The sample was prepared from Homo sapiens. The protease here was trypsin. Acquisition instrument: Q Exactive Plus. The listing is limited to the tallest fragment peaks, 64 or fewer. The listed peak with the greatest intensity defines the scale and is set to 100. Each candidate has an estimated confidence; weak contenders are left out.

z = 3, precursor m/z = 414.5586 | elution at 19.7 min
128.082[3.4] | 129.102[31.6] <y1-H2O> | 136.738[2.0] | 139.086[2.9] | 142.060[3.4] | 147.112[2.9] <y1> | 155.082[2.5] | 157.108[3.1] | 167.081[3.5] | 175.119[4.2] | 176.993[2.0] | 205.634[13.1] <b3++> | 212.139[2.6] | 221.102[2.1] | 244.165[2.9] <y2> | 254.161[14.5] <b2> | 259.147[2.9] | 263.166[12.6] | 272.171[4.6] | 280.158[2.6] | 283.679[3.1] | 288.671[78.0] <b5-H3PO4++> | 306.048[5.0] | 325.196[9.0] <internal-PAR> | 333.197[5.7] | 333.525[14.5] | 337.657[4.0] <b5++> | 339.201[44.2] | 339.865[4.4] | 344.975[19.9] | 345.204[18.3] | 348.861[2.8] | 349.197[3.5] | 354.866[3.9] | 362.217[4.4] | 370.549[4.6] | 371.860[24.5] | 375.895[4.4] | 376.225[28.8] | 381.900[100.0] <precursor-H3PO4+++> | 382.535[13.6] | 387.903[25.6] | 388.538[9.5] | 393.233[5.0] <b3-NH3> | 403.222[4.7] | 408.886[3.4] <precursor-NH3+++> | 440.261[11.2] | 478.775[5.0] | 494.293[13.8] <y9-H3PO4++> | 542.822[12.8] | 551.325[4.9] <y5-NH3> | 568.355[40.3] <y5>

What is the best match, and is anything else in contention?
- RPRPS[Phospho]PARPK (99%)

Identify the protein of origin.
La-related protein 1 (LARP1, Q6PKG0), residues 563 to 572.

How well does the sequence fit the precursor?
m/z (calc) = 414.5591; error = -1.1 ppm.

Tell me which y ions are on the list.
y1, y2 and y5.

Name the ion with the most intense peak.
The identity of the m/z 381.900 peak is precursor-H3PO4+++: the whole peptide after loss of phosphoric acid.